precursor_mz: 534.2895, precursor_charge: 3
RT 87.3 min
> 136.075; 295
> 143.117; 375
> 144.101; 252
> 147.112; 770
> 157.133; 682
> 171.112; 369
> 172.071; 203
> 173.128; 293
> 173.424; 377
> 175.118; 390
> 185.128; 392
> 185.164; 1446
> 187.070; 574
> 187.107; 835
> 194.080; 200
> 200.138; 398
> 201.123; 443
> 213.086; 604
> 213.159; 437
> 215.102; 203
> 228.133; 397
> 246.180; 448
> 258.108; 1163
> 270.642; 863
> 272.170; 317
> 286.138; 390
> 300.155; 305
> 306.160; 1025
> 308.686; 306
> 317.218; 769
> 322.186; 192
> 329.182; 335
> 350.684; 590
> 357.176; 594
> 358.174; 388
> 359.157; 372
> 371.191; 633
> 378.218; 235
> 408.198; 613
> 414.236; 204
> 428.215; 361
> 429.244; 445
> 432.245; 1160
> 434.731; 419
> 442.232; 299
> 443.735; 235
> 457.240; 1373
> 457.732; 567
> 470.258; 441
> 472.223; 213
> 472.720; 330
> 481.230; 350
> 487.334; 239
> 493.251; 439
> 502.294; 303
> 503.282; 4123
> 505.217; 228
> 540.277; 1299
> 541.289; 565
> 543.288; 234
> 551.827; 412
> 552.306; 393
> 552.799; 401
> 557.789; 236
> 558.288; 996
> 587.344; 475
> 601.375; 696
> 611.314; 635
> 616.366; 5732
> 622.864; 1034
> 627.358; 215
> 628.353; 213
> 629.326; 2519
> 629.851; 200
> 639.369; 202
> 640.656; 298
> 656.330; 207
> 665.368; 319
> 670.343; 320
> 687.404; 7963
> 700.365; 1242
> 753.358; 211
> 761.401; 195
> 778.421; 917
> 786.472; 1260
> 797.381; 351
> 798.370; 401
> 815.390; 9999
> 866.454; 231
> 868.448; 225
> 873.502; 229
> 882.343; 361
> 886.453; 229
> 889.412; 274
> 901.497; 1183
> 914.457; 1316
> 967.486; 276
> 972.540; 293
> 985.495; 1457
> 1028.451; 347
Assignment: K(cm)GNVTAADVAIADAVK
ID confidence: 0.75
Other contenders: anything else (0.25)
Precursor neutral mass: 1599.847 Da
Peak assignments:
- 815.390: b8
- 687.404: y7
- 616.366: y6
- 503.282: y5
- 629.326: b6
- 985.495: b10
- 457.240: b4
- 914.457: b9
- 540.277: b5-18
- 786.472: y8
- 700.365: b7
- 901.497: y9
- 258.108: int. AAD
- 432.245: y4
- 306.160: b6-18^2
- 558.288: b5
- 270.642: b5-18^2
- 187.107: int. DV-28
- 147.112: y1
- 317.218: y3
- 157.133: int. AI-28
- 611.314: b6-18
- 371.191: int. AIAD
- 408.198: b8^2
- 357.176: int. AADV
- 350.684: b7^2
- 187.070: int. AD
- 457.732: b9^2
- 246.180: y2
- 429.244: a4
- 201.123: int. VT
- 493.251: b10^2
- 798.370: b8-17
- 185.128: int. AI
- 286.138: int. ADV
- 358.174: b3
- 143.117: int. VA-28
- 359.157: int. TAAD
- 171.112: int. VA
- 797.381: b8-18
- 308.686: y6^2
- 300.155: int. IAD
- 972.540: y10
- 173.128: int. VT-28
- 967.486: b10-18
- 414.236: y4-18
- 215.102: int. DV
- 172.071: int. GN

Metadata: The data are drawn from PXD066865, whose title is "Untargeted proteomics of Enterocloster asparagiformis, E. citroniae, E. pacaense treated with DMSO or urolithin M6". Sample details: material: cell lysate; treatment: vehicle (DMSO); time: 4 h. The digest was prepared with trypsin. Acquisition instrument: Orbitrap Fusion.